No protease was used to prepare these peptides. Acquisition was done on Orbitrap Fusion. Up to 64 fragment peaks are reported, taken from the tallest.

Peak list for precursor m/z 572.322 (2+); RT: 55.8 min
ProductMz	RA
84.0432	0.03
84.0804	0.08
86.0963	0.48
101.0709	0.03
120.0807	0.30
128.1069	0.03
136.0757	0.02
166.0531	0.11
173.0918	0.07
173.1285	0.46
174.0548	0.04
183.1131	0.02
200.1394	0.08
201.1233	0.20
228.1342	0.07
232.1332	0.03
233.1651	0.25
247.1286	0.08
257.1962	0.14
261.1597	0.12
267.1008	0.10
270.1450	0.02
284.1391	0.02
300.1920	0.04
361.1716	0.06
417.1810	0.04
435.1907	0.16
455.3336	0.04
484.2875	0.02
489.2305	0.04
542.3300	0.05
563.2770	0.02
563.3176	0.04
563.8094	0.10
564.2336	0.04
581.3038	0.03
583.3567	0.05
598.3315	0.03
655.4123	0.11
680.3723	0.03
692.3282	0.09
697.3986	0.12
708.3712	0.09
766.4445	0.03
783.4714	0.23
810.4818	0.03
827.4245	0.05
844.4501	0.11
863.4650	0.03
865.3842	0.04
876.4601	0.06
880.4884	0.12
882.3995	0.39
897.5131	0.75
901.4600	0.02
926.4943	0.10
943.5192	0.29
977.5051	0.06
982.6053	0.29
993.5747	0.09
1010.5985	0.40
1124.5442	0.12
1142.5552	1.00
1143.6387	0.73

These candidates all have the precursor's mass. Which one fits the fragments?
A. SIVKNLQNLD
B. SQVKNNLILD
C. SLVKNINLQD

Option A.

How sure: 99%
Matched peaks: 247.1286 y2; 361.1716 y3; 489.2305 y4; 844.4501 y7; 943.5192 y8; 201.1233 b2; 300.1920 b3; 542.3300 b5; 655.4123 b6; 783.4714 b7; 897.5131 b8; 1010.5985 b9; 827.4245 y7-NH3; 926.4943 y8-NH3; 183.1131 b2-H2O; 766.4445 b7-NH3; 880.4884 b8-NH3; 993.5747 b9-NH3; 173.1285 a2; 982.6053 a9; 563.3176 prec-H2O 2+; 563.8094 prec-NH3 2+; 1143.6387 prec; 200.1394 NL-CO internal; 228.1342 NL internal; 484.2875 KNLQ internal; 84.0432 imm. Q-NH3; 84.0804 imm. K-NH3; 86.0963 imm. L/I; 101.0709 imm. Q